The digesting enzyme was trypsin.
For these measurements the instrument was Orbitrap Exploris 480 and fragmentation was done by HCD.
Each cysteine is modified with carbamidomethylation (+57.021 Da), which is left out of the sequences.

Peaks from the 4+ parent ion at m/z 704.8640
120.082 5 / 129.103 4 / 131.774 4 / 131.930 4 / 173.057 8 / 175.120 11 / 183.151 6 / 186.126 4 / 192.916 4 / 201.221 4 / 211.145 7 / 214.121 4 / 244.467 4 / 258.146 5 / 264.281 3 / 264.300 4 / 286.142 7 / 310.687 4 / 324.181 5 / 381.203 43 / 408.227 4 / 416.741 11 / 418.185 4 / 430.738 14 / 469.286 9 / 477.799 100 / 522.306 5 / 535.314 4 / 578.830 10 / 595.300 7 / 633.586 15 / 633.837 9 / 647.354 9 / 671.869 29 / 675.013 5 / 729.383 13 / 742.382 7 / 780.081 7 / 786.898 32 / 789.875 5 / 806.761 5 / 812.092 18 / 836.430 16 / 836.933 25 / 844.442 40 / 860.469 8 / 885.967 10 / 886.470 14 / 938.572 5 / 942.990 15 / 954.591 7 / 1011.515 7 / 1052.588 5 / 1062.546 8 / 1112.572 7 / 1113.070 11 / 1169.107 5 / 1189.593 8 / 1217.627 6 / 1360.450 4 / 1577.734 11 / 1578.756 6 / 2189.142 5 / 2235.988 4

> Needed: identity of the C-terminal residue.
R (arginine).

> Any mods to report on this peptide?
No, none.

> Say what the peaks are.
y1 +R: 175.120
y8: 954.591
y8++: 477.799
y9++ +D: 535.314
y10++ +S: 578.830
y11++ +W: 671.869
y12++ +D: 729.383
y13++ +D: 786.898
y14++ +V: 836.430
y15++ +V: 885.967
y16++ +N: 942.990
y17++ +H: 1011.515
y19++ +TT: 1112.572
y20++ +I: 1169.107
y21++ +P: 1217.627
y21+++: 812.092
y22+++ +P: 844.442
y22++++: 633.586
b2 +DG: 173.057
b3 +L: 286.142
y8-NH3++: 469.286
y9-NH3: 1052.588
a3: 258.146
LP-CO internal: 183.151
NV-CO internal: 186.126
LP internal: 211.145
NV internal: 214.121
PPITTH internal: 647.354
y22++++ iso1: 633.837
y14++ iso1: 836.933
y15++ iso1: 886.470
y19++ iso1: 1113.070

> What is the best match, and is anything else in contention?
1. DGLPPITTHNVVDDWSDPVLNSIRR [99%]